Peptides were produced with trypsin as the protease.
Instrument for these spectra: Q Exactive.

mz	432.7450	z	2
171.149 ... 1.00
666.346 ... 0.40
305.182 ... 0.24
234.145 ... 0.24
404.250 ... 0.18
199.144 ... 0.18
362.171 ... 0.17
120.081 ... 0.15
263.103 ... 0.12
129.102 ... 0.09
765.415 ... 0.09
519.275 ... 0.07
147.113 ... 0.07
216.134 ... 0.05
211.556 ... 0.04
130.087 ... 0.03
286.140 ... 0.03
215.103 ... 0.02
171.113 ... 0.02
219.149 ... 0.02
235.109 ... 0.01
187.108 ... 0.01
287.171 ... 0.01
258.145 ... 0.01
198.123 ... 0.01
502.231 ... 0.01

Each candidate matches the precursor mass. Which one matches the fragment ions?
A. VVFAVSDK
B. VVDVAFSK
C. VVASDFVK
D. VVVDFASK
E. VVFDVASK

Answer: E

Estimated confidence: near certain
Explained peaks: imm F 120.081; y1-H2O 129.102; y1-NH3 130.087; y1 147.113; internal VA 171.113; a2 171.149; internal DV-CO 187.108; b2 199.144; internal DV 215.103; y2-H2O 216.134; y2 234.145; internal FD-CO 235.109; internal VAS 258.145; internal FD 263.103; internal DVA 286.140; y3-H2O 287.171; y3 305.182; internal VFD 362.171; y4 404.250; y5 519.275; y6 666.346; y7 765.415